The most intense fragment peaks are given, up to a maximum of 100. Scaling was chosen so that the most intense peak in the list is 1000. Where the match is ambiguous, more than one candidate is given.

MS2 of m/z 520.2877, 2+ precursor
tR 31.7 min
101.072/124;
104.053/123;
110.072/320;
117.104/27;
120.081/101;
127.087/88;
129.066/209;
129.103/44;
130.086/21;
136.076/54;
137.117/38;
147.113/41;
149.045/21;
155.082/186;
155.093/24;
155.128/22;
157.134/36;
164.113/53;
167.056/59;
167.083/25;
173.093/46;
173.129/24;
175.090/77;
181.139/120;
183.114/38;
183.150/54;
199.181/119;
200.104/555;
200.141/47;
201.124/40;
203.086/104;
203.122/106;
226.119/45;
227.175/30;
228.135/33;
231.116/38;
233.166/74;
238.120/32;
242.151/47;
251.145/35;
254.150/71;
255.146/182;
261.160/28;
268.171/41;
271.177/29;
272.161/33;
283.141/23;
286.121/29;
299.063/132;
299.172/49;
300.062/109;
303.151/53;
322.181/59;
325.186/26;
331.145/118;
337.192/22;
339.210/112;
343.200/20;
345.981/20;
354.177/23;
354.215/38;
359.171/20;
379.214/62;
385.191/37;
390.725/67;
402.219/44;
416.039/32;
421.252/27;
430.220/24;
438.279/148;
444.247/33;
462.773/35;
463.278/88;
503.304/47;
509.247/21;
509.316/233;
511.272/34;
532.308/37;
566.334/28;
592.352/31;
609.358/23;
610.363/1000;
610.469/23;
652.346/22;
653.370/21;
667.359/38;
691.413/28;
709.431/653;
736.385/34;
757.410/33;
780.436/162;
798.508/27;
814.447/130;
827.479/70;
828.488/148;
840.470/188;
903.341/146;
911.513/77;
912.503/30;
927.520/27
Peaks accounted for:
mz,ion
181.139,y1 +R[Label:13C(6)]
268.171,y2 +S
339.210,y3 +A
438.279,y4 +V
509.316,y5 +A
610.363,y6 +T
709.431,y7 +V
840.470,y8 +M
911.513,y9 +A
129.066,b2 +GA
200.104,b3 +A
331.145,b4 +M
164.113,y1-NH3
251.145,y2-NH3
322.181,y3-NH3
421.252,y4-NH3
592.352,y6-H2O
101.072,a2
303.151,a4
155.082,int(TA-H2O)
173.093,int(TA)
173.129,int(VT-CO)
175.090,int(AM-CO)
183.114,int(VT-H2O)
201.124,int(VT)
203.086,int(AM)
203.122,int(MV-CO)
231.116,int(MV)
242.151,int(AVA)
254.150,int(VTA-H2O)
272.161,int(VTA)
343.200,int(TAVA)
104.053,M immonium
Possible sequences:
1. GAAMVTAVASR[Label:13C(6)]: almost certain, 99%
Formula: C36[13C]6H76N14O14S
Monoisotopic mass: 1038.5587 Da
Matched intensity: 57%
Backbone bonds with an ion: 9 of 10
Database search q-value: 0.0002
Source protein: Hexokinase HKDC1 (HKDC1, Q2TB90)
Organism: Homo sapiens
Neutral mass: 1038.561 Da

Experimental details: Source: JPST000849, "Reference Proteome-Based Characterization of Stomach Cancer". The sample material stems from Homo sapiens. Proteolysis: trypsin. Acquisition details: instrument Q Exactive, fragmentation HCD.